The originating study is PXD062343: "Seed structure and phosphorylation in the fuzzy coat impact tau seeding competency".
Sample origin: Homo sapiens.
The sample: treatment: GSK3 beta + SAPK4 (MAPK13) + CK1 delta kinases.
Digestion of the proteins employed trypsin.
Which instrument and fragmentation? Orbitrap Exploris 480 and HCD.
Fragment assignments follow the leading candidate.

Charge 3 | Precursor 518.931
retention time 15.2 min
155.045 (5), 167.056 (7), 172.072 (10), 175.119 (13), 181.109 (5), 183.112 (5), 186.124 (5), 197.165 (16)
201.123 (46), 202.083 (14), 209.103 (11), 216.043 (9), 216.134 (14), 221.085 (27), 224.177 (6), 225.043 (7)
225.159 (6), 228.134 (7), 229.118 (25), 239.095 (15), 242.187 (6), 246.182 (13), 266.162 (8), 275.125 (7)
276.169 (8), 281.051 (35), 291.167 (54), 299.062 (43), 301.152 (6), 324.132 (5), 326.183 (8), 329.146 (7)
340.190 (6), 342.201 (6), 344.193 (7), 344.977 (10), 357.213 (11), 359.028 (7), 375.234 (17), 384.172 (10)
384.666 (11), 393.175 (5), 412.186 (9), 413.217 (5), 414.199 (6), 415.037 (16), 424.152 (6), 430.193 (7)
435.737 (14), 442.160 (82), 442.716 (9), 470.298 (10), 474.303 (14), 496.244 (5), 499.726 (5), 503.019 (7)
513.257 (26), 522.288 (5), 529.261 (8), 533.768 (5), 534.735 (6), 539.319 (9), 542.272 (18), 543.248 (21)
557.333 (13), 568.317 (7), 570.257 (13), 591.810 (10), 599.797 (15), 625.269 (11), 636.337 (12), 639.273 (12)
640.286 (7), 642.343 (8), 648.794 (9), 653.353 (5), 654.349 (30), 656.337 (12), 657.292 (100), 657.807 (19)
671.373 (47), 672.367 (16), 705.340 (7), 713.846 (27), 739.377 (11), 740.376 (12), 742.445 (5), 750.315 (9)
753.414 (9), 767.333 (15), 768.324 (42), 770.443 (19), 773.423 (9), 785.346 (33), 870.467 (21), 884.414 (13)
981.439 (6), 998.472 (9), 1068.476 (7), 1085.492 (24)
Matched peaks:
- 291.167: y3
- 442.160: y4
- 570.257: y5
- 657.292: y6
- 329.146: y6 2+
- 785.346: y7
- 393.175: y7 2+
- 884.414: y8
- 442.716: y8 2+
- 998.472: y9
- 499.726: y9 2+
- 1085.492: y10
- 543.248: y10 2+
- 599.797: y11 2+
- 713.846: y13 2+
- 242.187: b2
- 357.213: b3
- 470.298: b4
- 557.333: b5
- 671.373: b6
- 770.443: b7
- 216.134: y2-H2O
- 424.152: y4-H2O
- 639.273: y6-H2O
- 767.333: y7-H2O
- 768.324: y7-NH3
- 384.172: y7-H2O 2+
- 384.666: y7-NH3 2+
- 981.439: y9-NH3
- 1068.476: y10-NH3
- 534.735: y10-NH3 2+
- 648.794: y12-NH3 2+
- 705.340: y13-NH3 2+
- 224.177: b2-H2O
- 225.159: b2-NH3
- 340.190: b3-NH3
- 539.319: b5-H2O
- 653.353: b6-H2O
- 654.349: b6-NH3
- 753.414: b7-NH3
- 742.445: a7
- 513.257: precursor-NH3 3+
- 183.112: int LS-H2O
- 201.123: int LS
- 202.083: int SN
- 228.134: int VQ
- 229.118: int LD
- 301.152: int SNV
- 326.183: int QSK-H2O
- 342.201: int LDL
- 344.193: int QSK
- 430.193: int DLSN
Peptide candidates:
1. KLDLSNVQSKC[+47.9847]GSK (90%)
Formula: C62H111N19O25S
Calculated mass: 1553.7719 Da
Matched intensity: 62%
Cleavages seen: 11 of 13
Precursor neutral mass: 1553.771 Da
Order taken from the database: G12-K14